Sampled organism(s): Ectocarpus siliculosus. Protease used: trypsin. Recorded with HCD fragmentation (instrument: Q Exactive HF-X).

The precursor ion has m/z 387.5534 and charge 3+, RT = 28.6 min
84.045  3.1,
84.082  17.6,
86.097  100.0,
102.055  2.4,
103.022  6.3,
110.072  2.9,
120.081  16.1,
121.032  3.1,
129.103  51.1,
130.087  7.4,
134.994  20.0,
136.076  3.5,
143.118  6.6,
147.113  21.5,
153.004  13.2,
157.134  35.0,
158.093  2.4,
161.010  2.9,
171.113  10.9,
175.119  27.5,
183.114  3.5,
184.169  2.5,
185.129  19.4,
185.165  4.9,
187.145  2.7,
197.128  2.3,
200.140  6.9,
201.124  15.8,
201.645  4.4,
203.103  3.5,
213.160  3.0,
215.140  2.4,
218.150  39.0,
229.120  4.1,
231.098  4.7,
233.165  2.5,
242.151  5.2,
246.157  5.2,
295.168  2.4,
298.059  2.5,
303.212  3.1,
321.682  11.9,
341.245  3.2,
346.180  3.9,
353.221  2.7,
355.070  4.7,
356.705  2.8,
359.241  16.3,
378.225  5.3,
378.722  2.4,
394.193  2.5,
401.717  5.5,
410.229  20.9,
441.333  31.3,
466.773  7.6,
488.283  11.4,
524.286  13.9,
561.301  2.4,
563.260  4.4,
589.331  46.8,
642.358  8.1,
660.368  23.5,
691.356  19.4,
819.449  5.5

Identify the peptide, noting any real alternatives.
IDIKGCEVKR (99%)

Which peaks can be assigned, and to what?
immonium E-H2O: 84.045
immonium K-NH3: 84.082
immonium L/I: 86.097
immonium E: 102.055
y1-NH3: 158.093
y1: 175.119
a2: 201.124
y3(2+): 201.645
b2: 229.120
y2: 303.212
y6(2+): 346.180
y7-NH3(2+): 401.717
y7(2+): 410.229
y8(2+): 466.773
y9(2+): 524.286
y6: 691.356
y7: 819.449

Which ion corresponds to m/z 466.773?
The ion y8(2+) gives the peak at m/z 466.773; it corresponds to the last 8 residues (IKGCEVKR), charge 2+.